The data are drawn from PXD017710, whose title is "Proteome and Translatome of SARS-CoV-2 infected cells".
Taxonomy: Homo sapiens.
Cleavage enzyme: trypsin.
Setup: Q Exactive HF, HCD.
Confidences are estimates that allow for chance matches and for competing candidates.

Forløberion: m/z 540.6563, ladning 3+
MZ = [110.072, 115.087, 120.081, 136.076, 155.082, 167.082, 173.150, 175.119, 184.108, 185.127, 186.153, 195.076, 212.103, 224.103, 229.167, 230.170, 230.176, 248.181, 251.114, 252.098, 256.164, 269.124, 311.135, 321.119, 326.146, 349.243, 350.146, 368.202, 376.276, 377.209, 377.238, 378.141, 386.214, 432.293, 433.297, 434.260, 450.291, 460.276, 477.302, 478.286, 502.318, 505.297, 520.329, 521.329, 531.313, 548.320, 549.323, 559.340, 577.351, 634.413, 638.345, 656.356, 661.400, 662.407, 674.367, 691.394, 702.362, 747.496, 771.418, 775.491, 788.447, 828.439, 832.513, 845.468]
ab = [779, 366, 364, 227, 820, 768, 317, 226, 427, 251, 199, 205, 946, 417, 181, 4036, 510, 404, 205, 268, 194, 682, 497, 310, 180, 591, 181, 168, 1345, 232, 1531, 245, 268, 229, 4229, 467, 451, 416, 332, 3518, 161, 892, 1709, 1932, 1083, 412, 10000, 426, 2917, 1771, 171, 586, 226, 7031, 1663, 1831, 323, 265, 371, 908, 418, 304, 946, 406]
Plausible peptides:
* (tmt)-FTAIIGPNGSGK(tmt) [confident, 99%]
Chemical formula: C68[13C]8H124N16[15N]2O20; Matched intensity: 84%; Cleavages seen: 11 of 11; Measured neutral mass: 1618.947 Da
Fragment ions:
120.081 F immonium
155.082 int(GP)
184.108 int(PN-CO)
185.127 int(AI)
212.103 int(PN)
230.170 intact tag
269.124 int(GPN)
326.146 int(GPNG)
349.243 a_1
376.276 y_1
377.238 b_1
386.214 y_6-NH3++
433.297 y_2
450.291 a_2
460.276 b_2-H2O
478.286 b_2
502.318 y_3-H2O
520.329 y_3
521.329 a_3
531.313 b_3-H2O
549.323 b_3
559.340 y_4-H2O
577.351 y_4
634.413 a_4
662.407 b_4
674.367 y_5-NH3
691.394 y_5
747.496 a_5
771.418 y_6-NH3
775.491 b_5
788.447 y_6
828.439 y_7-NH3
832.513 b_6
845.468 y_7